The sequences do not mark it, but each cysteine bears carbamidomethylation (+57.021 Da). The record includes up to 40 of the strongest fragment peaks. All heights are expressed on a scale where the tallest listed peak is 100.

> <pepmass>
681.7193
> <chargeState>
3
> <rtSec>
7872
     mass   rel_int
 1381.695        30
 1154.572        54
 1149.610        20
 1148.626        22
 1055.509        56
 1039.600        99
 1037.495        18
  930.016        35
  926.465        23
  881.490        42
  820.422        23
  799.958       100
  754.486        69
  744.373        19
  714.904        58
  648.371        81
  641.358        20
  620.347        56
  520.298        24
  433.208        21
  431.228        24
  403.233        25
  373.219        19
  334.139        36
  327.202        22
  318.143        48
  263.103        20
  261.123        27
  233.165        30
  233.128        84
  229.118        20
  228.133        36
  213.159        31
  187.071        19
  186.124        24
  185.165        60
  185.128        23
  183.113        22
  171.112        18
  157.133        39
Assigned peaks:
754.49,y7
1039.60,y10
520.30,y10(2+)
714.90,y14(2+)
799.96,y16(2+)
881.49,y17(2+)
930.02,y18(2+)
620.35,y18(3+)
185.13,b2
157.13,a2
318.14,internal-PYG
431.23,internal-PYGL
Best hit: LAPYGLFGGKPGMPGINLIK
Match confidence: 90%
Runners-up: none found
PTMs: none; Precursor error: -1.3 ppm; Cleavages seen: 6 of 19; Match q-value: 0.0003; Protein: N-methylhydantoinase B (hyuB, O67754); Position in protein: 466-485; Protein's organism: Aquifex aeolicus
Probably co-isolated: GAVDFAVNLVEYDPKFEK [z=3] - b3 228.13, y5 648.37, y7 926.47, y8 1055.51, y9 1154.57, y11 1381.70

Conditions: The sample comes from Aquifex aeolicus. The sample: strain: VF5; material: cells; medium: SME mineral medium with H2/CO2 and thiosulfate; time: late exponential phase; extract: soluble fraction. Digestion enzyme: trypsin. Acquisition details: instrument Q Exactive, fragmentation HCD.